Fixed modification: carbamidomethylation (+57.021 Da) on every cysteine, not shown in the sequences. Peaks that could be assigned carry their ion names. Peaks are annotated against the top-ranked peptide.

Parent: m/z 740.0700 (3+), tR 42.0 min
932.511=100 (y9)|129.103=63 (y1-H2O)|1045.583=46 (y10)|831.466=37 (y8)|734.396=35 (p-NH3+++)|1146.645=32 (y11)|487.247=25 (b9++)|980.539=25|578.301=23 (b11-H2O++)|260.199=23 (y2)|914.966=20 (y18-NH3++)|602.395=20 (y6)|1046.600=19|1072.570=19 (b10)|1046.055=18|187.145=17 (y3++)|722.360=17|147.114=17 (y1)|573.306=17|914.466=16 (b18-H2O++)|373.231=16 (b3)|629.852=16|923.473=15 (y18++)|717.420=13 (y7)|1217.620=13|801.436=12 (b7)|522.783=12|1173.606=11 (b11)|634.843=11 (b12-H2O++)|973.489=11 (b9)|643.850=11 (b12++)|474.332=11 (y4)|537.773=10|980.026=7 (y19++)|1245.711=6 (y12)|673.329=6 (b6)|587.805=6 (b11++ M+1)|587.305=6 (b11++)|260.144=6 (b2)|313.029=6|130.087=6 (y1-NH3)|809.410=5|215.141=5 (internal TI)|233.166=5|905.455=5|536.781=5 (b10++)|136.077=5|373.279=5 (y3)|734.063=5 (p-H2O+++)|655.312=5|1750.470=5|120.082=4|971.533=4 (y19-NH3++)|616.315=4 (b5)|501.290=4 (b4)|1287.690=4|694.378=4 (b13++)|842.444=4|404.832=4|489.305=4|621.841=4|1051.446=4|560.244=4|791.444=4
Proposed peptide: KMIQDGKGDVTITNDGATILK
Certainty: very strong
Not ruled out: none found
PTMs: none; Formula: C94H164N26O33S; Precursor error: +9.3 ppm; Bond coverage: 17 of 20; From protein: T-complex protein 1 subunit delta (CCT4, P50991); Organism: Homo sapiens; Measured neutral mass: 2217.188 Da

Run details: The sample material stems from Homo sapiens. Fragmentation was carried out by HCD.